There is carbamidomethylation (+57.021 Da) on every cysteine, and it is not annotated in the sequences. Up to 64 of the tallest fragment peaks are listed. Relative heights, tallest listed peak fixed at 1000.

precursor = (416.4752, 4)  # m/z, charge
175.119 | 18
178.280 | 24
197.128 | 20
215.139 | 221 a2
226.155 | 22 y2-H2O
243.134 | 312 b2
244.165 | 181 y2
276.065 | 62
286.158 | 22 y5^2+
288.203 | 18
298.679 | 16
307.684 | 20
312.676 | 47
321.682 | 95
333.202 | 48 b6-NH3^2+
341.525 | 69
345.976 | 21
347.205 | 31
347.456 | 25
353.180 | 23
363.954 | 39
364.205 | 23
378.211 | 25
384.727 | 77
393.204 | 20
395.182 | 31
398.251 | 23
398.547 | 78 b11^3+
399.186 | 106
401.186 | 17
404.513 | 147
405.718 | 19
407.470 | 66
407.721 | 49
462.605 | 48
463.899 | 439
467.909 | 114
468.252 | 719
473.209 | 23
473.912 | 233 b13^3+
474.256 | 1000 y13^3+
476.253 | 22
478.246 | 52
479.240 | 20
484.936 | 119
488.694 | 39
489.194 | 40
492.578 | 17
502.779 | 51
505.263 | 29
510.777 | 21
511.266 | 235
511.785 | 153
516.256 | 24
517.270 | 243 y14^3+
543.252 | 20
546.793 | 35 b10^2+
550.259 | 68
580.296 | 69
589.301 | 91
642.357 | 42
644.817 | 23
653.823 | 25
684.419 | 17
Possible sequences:
#1 LEGLRLEGSHTPEPK (0.75)
#2 another sequence or form (0.25)
Observed mass: 1661.872 Da

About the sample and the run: The sample under study is from Mus musculus. Experimental condition: material: hippocampal synaptosomes; treatment: DSSO cross-linking. Peptides were generated by digestion with trypsin. Fragmentation: CID; instrument: LTQ Orbitrap.